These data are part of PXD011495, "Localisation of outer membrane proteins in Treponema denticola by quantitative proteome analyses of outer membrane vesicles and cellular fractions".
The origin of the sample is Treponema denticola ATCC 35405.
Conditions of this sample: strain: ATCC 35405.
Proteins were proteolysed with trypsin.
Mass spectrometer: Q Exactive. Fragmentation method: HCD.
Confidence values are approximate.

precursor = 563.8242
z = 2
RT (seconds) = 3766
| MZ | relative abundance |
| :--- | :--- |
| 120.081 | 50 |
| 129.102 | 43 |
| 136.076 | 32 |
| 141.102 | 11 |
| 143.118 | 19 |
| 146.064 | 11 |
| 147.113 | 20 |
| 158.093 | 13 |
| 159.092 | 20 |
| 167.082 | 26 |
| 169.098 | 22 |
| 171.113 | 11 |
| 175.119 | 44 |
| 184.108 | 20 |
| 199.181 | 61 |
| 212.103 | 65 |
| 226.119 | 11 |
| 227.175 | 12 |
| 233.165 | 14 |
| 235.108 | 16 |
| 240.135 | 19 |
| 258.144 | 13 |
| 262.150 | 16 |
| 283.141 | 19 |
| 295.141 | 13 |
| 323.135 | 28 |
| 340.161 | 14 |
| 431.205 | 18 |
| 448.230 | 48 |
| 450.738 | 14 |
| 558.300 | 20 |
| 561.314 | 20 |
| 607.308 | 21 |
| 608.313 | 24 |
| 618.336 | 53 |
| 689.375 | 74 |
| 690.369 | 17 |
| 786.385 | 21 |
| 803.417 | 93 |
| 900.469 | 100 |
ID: ILPNAGIWSR, 0.99
Molecular formula: C52H83N15O13
Mass error: +3.9 ppm
Backbone bonds with an ion: 8 of 9
Protein match: Glycosyl transferase, group 2 family protein (TDE_1419, Q73MT8)
Organism: Treponema denticola
Neutral mass: 1125.634 Da
Peak identities: [(143.118, "internal-GI-CO"), (158.093, "y1-NH3"), (159.092, "immonium W"), (171.113, "internal-GI"), (175.119, "y1"), (184.108, "internal-PN-CO"), (199.181, "a2"), (212.103, "internal-PN"), (227.175, "b2"), (262.150, "y2"), (283.141, "internal-PNA"), (340.161, "internal-PNAG"), (431.205, "y3-NH3"), (448.230, "y3"), (450.738, "y8++"), (561.314, "y4"), (618.336, "y5"), (689.375, "y6"), (786.385, "y7-NH3"), (803.417, "y7"), (900.469, "y8")]